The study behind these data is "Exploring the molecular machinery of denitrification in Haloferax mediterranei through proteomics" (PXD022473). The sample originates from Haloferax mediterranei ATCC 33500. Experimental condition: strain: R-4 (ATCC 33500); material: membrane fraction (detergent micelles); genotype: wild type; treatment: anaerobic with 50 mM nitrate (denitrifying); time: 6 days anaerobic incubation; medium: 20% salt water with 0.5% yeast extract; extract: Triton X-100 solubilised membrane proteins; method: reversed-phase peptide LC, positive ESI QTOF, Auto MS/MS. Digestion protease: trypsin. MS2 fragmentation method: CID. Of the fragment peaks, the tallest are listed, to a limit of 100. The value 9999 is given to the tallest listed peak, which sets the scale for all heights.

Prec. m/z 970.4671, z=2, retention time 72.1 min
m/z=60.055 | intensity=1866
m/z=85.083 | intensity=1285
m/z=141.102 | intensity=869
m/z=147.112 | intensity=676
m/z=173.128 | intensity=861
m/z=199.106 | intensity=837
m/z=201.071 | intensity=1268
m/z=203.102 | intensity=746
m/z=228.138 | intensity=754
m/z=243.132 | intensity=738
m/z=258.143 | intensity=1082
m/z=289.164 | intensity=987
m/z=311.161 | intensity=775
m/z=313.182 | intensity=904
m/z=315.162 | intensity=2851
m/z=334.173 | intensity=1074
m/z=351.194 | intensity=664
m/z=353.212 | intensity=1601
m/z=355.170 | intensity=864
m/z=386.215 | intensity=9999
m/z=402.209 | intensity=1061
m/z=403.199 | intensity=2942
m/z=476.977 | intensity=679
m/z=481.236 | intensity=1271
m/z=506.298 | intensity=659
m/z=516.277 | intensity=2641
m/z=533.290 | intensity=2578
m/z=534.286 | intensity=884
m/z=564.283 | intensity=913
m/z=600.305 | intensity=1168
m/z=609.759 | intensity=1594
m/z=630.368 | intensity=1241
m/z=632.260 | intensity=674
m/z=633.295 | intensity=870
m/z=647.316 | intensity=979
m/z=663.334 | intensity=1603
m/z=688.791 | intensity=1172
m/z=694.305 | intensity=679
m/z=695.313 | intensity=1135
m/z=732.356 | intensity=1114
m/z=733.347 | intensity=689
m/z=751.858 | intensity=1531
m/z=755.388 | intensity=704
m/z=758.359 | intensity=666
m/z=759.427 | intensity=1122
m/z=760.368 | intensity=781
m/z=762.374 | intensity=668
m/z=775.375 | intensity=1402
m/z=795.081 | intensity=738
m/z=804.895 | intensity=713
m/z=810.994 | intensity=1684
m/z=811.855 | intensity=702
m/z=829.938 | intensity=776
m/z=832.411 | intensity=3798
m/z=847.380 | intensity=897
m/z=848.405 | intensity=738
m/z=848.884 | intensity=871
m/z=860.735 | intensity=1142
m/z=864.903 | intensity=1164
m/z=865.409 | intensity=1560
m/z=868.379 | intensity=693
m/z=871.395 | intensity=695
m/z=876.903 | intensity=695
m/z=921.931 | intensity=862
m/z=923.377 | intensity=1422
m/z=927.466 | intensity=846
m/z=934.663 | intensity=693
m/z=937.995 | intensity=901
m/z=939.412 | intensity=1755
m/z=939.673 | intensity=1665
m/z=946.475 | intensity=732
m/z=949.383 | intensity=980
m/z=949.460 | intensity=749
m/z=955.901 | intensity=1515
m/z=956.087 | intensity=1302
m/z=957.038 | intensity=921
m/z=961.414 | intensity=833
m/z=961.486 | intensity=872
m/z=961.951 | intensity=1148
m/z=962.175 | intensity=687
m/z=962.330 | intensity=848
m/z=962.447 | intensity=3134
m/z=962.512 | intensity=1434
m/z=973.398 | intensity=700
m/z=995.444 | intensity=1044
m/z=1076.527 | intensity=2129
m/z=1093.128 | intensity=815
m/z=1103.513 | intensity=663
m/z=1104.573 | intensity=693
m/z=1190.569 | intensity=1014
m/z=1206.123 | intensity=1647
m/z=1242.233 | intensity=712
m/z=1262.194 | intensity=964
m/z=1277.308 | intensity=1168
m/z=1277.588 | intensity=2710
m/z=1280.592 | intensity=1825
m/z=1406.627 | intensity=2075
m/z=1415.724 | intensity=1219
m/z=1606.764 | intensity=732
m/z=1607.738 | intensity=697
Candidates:
* AVYSIESNMLGNQFPNR [secure, 99%]
Modifications: none | Calculated monoisotopic mass: 1938.9258 Da | Bond coverage: 12 of 16 | Neutral mass: 1938.920 Da | Order not shown by the fragments: A1-Y3, N12-Q13, N16-R17
Annotation: y2 (289.164); y3 (386.215); y4 (533.290); y6 (775.375); y7 (832.411); y9 (1076.527); y10 (1190.569); y11 (1277.588); y12 (1406.627); y13²⁺ (760.368); y14 (1606.764); b3 (334.173); b5 (534.286); b6 (663.334); b9 (995.444); y6-NH3 (758.359); y12-NH3²⁺ (695.313); y13-NH3²⁺ (751.858); y15-NH3²⁺ (876.903); b4-H2O (403.199); b5-H2O (516.277); b7-H2O (732.356); b8-NH3 (847.380); a5 (506.298); prec-NH3²⁺ (961.951)